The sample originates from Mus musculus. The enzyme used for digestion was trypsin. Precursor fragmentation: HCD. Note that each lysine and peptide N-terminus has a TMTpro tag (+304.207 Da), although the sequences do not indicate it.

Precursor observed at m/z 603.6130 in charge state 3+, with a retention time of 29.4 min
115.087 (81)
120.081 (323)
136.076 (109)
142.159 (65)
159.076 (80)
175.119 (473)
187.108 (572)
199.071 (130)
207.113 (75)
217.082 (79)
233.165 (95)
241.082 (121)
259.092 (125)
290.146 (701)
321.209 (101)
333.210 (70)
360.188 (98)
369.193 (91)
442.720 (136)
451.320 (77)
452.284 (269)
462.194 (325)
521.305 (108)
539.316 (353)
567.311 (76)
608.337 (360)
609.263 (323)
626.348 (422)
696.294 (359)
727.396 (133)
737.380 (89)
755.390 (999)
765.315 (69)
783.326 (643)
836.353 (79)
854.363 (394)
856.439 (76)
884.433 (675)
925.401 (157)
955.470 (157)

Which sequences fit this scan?
FSSQ[Deamidated]EAASSFGDDR
Est. probability: 99%

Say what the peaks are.
immonium F = 120.081 | int(AS) = 159.076 | y1 = 175.119 | int(SQ[Deamidated]-H2O) = 199.071 | int(SQ[Deamidated]) = 217.082 | int(Q[Deamidated]E-H2O) = 241.082 | int(Q[Deamidated]E) = 259.092 | y2 = 290.146 | b1 = 452.284 | y4 = 462.194 | b2-H2O = 521.305 | b2 = 539.316 | b3-H2O = 608.337 | y5 = 609.263 | b3 = 626.348 | y6 = 696.294 | a4 = 727.396 | b4-H2O = 737.380 | b4 = 755.390 | y7-H2O = 765.315 | y7 = 783.326 | y8-H2O = 836.353 | y8 = 854.363 | a5 = 856.439 | b5 = 884.433 | y9 = 925.401 | b6 = 955.470